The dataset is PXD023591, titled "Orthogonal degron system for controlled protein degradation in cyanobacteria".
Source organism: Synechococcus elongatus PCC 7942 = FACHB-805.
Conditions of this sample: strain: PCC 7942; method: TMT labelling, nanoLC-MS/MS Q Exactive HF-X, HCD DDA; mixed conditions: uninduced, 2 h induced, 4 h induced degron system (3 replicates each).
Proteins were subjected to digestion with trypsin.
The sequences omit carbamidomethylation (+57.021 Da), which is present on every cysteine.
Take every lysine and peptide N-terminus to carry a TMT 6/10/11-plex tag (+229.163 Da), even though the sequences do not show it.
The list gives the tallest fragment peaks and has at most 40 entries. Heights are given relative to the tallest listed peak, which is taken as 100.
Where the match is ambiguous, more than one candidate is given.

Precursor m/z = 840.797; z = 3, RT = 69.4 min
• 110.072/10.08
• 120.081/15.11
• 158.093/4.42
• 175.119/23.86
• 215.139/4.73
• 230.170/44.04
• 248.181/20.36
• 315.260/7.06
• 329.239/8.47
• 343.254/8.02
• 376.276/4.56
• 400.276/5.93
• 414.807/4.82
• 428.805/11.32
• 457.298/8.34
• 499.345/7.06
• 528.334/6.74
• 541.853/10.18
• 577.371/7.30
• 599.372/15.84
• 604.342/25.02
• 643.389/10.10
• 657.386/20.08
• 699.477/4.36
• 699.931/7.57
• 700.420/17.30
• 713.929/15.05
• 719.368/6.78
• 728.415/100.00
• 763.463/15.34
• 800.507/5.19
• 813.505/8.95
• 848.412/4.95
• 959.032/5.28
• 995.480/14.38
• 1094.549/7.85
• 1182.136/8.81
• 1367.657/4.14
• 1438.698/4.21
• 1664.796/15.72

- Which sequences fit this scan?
  LGVKPEACLVFEDSVSGVR
Probability correct: 99%

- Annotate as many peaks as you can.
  {"tag ion": 230.170, "y6": 604.342, "y1": 175.119, "b8^2": 657.386, "y15": 1664.796, "b10^2": 763.463, "imm(F)": 120.081, "b9^2": 713.929, "y9": 995.480, "b4^2": 428.805, "b6^2": 541.853, "b1": 343.254, "y10": 1094.549, "b7^2": 577.371, "a1": 315.260, "b3": 499.345, "y7": 719.368, "b2": 400.276, "b13^2": 959.032, "y8": 848.412, "y1-17": 158.093, "y13": 1438.698, "y12": 1367.657}

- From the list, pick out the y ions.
  y1, y6, y7, y8, y9, y10, y12, y13 and y15.

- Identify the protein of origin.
  HAD-superfamily hydrolase subfamily IA, variant 3 (Synpcc7942_1351, Q31NI8), residues 162 to 180; it is shared, with other genes numbering 1.

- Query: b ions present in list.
  b1, b2, b3, b4, b6, b7, b8, b9, b10 and b13.